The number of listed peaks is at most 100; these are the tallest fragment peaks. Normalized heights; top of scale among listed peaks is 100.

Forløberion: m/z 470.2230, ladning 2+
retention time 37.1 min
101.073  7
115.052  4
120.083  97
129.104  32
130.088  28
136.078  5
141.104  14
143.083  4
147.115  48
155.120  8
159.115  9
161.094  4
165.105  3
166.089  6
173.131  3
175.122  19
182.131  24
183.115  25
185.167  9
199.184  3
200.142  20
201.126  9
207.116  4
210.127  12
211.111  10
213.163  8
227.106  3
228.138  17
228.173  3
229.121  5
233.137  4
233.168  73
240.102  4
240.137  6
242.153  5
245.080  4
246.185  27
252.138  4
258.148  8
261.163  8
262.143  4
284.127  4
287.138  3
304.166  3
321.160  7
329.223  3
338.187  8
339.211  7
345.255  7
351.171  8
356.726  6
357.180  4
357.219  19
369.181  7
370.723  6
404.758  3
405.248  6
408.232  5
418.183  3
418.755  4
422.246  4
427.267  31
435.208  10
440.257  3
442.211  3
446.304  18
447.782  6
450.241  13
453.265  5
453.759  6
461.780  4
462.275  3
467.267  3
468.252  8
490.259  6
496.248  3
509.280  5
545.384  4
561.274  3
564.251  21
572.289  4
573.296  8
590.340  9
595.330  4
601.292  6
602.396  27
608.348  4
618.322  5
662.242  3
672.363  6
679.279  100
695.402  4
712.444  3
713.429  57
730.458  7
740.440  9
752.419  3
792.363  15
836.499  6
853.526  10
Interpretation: FIDEMER
How sure: 99%
Chemical formula: C40H62N10O14S
Matched intensity: 31%
Bond coverage: 6 of 6
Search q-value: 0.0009
Neutral mass: 938.431 Da
Order not fixed by the main ion series: none
Peak labels: 120.083 immonium F | 175.122 y1 | 233.168 a2 | 261.163 b2 | 287.138 y2-NH3 | 304.166 y2 | 418.183 y3-NH3 | 435.208 y3 | 564.251 y4 | 679.279 y5 | 792.363 y6

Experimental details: Sample conditions: material: bacterial cells; medium: meat simulation medium; time: exponential growth phase. The protease here was trypsin. MS instrument: Q Exactive HF-X | fragmentation: HCD.